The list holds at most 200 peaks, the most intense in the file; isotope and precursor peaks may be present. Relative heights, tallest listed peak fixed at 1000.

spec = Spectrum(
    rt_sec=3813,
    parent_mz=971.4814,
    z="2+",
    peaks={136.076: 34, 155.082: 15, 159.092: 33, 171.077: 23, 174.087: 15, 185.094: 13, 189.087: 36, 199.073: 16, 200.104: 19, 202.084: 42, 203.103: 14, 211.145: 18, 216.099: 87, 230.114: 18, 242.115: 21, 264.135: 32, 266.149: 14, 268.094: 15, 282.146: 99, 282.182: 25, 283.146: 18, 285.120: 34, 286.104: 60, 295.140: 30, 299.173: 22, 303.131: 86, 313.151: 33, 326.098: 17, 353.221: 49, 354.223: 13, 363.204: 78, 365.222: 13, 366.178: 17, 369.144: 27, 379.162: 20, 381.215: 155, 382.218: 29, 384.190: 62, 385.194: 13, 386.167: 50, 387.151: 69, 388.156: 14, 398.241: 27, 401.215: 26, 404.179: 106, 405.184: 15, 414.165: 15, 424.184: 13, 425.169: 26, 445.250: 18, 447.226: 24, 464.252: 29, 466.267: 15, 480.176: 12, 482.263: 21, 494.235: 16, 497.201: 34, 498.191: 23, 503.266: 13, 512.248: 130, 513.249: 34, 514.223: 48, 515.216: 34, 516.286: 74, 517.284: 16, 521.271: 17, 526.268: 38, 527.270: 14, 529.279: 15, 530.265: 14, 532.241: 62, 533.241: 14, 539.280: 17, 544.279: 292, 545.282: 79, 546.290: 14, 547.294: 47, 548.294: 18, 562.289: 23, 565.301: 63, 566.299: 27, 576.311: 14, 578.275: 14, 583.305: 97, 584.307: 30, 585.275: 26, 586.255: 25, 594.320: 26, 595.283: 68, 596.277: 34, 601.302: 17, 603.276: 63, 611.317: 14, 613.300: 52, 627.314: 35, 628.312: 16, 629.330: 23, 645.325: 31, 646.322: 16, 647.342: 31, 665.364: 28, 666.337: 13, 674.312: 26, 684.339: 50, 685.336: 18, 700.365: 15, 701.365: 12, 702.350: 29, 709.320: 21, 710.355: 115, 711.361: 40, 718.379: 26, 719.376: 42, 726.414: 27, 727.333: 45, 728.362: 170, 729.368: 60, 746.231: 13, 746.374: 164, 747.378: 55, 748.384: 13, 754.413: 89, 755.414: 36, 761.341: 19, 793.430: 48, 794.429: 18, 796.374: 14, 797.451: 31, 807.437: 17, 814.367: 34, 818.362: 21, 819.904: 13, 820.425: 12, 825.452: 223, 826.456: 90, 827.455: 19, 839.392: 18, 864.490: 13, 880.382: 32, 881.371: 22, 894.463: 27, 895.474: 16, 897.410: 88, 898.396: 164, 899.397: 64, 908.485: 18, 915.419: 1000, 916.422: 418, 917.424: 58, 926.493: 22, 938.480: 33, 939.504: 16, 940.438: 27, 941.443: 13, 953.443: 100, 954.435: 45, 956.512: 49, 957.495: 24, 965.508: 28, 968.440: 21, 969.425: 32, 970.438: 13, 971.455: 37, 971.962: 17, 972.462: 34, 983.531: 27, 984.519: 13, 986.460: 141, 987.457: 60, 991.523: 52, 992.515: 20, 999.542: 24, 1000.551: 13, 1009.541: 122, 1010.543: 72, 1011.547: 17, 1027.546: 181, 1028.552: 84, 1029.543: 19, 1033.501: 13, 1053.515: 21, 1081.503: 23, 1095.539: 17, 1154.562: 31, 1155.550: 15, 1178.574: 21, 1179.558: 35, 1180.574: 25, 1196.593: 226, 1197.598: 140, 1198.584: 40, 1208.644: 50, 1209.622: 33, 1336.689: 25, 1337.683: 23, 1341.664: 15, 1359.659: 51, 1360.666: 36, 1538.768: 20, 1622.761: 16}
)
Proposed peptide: unidentified
Measured neutral mass: 1940.948 Da

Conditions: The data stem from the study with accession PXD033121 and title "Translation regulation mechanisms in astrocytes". The biological material was derived from Mus musculus. Protein digestion was performed with trypsin. Precursors were fragmented using HCD; instrument: Q Exactive HF.